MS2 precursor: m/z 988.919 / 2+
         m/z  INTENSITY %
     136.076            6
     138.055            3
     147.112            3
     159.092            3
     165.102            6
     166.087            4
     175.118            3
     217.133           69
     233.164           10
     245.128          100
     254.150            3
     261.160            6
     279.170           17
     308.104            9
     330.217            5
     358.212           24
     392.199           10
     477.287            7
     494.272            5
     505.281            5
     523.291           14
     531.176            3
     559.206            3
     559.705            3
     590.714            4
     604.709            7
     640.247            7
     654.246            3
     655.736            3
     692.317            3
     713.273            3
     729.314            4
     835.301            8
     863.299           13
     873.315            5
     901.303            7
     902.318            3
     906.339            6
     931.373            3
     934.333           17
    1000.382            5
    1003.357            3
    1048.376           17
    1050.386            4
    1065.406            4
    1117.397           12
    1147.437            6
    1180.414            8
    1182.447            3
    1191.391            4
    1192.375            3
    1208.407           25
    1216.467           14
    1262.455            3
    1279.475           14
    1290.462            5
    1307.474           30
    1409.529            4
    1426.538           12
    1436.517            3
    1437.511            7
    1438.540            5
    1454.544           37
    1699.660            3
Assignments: 166.087 -> y1 | 261.160 -> y2-H2O | 279.170 -> y2 | 308.104 -> b2 | 358.212 -> PFI internal | 392.199 -> FPF internal | 505.281 -> y4-H2O | 523.291 -> y4 | 604.709 -> b10(2+) | 654.246 -> b11(2+) | 835.301 -> a7 | 863.299 -> b7 | 906.339 -> a8 | 934.333 -> b8 | 1048.376 -> b9 | 1180.414 -> a10 | 1191.391 -> b10-NH3 | 1208.407 -> b10 | 1279.475 -> a11 | 1290.462 -> b11-NH3 | 1307.474 -> b11 | 1437.511 -> b12-NH3 | 1454.544 -> b12
Candidates, best first:
- FC(cam)SESDHANC(cam)VFPFIF (secure, 99%)
Molecular formula: C90H121N21O26S2 | Calculated monoisotopic mass: 1975.8233 Da | Explained intensity: 45% | Bond coverage: 9 of 15 | Precursor neutral mass: 1975.823 Da | Order not fixed by the main ion series: F1-C2, S3-H7, P13-F14

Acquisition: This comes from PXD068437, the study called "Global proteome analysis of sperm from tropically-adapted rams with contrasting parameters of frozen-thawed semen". Biological source: Ovis aries. Sample details: strain: hair sheep. Digested with trypsin. Tandem mass spectra were obtained on Q Exactive Plus.